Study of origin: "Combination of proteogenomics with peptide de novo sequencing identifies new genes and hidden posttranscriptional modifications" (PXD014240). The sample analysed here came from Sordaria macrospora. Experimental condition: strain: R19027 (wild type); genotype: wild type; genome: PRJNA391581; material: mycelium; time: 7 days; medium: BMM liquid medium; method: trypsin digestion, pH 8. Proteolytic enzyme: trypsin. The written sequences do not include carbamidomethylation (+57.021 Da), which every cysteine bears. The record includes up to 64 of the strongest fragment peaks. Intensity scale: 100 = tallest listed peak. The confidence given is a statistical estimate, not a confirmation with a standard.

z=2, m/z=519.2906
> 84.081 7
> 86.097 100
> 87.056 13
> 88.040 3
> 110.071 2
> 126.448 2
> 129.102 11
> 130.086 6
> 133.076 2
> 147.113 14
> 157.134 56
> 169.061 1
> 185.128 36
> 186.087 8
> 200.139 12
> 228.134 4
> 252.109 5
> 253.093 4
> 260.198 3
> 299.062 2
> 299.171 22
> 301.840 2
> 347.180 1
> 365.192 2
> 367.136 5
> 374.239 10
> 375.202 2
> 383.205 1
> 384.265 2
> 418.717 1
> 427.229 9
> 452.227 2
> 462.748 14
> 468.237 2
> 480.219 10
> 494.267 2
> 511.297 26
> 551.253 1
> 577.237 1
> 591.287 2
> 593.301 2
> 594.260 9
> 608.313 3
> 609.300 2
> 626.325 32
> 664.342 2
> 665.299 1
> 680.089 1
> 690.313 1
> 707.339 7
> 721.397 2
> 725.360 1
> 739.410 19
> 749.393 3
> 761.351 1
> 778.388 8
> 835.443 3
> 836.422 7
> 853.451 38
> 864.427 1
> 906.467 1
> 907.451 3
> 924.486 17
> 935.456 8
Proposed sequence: LANLDHNLK - 99%
PTMs: none | Error: +0.1 ppm | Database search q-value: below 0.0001 | From protein: Glucose-methanol-choline oxidoreductase N-terminal domain-containing protein (SMACR_06860, A0A8S8Z9Q7) | Taxon: Sordaria macrospora | Neutral mass: 1036.567 Da | Order taken from the database: none
Fragment assignments: Imm-K-NH3 = 84.081, Imm-L/I = 86.097, Imm-N = 87.056, Imm-D = 88.040, Imm-H = 110.071, y1-H2O = 129.102, y1-NH3 = 130.086, y1 = 147.113, a2 = 157.134, b2 = 185.128, internal AN = 186.087, internal NL-CO = 200.139, internal NL = 228.134, internal HN = 252.109, internal DH = 253.093, y2 = 260.198, b3 = 299.171, internal HNL = 365.192, internal DHN = 367.136, y3 = 374.239, y7-NH3^2 = 418.717, y7^2 = 427.229, y8^2 = 462.748, internal NLDH = 480.219, y4-NH3 = 494.267, y4 = 511.297, y5-H2O = 608.313, y5-NH3 = 609.300, y5 = 626.325, b6 = 664.342, y6-H2O = 721.397, y6 = 739.410, b7-NH3 = 761.351, b7 = 778.388, y7-H2O = 835.443, y7-NH3 = 836.422, y7 = 853.451, y8 = 924.486